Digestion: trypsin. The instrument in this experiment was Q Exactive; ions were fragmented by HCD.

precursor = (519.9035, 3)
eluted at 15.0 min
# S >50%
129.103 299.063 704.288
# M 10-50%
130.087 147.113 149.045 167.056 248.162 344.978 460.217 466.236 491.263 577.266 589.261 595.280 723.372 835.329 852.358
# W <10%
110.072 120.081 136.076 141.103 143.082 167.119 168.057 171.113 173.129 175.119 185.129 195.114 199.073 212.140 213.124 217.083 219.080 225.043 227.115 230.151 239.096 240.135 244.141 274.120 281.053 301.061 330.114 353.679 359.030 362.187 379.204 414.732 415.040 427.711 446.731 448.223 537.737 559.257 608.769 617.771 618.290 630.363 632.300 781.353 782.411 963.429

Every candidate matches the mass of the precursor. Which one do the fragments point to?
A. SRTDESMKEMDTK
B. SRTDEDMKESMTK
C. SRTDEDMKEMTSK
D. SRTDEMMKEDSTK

Selected: B, SRTDEDMKESMTK. How many b and y ions match? 5 for A, 14 for B, 12 for C and 5 for D.

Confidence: 99%
Fragment ions: 129.103 [y1-18]; 130.087 [y1-17]; 147.113 [y1]; 199.073 [internal TD-18]; 217.083 [internal TD]; 219.080 [internal SM]; 227.115 [b2-17]; 230.151 [y2-18]; 244.141 [b2]; 248.162 [y2]; 353.679 [y6-17^2+]; 362.187 [y6^2+]; 379.204 [y3]; 427.711 [y7^2+]; 448.223 [y4-18]; 460.217 [b4]; 466.236 [y4]; 537.737 [b9-18^2+]; 577.266 [y5-18]; 589.261 [b5]; 595.280 [y5]; 704.288 [b6]; 723.372 [y6]; 835.329 [b7]; 963.429 [b8]